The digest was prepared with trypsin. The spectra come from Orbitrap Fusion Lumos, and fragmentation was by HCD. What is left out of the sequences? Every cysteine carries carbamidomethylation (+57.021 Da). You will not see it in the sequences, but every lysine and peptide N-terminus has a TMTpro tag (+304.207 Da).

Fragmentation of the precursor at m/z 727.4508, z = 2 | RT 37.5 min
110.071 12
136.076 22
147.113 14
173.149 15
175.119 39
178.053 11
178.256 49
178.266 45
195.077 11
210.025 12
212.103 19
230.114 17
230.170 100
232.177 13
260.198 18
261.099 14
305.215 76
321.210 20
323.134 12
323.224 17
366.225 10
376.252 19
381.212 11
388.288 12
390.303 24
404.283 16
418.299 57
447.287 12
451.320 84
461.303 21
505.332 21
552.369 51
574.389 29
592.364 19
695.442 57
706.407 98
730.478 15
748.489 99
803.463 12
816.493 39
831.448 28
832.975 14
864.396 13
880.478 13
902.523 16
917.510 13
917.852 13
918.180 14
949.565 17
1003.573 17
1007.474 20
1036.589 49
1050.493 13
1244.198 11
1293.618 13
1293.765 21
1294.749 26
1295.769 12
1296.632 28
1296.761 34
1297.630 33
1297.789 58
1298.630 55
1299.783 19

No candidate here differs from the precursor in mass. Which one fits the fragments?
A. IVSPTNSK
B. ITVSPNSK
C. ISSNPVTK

ISSNPVTK, option C. Matched ions (b and y): 4 for A, 4 for B and 12 for C.

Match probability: 0.99
Matched peaks:
  305.215 whole tag
  390.303 a1
  418.299 b1
  451.320 y1
  505.332 b2
  552.369 y2
  592.364 b3
  706.407 b4
  730.478 y4-18
  748.489 y4
  803.463 b5
  902.523 b6
  949.565 y6
  1003.573 b7
  1036.589 y7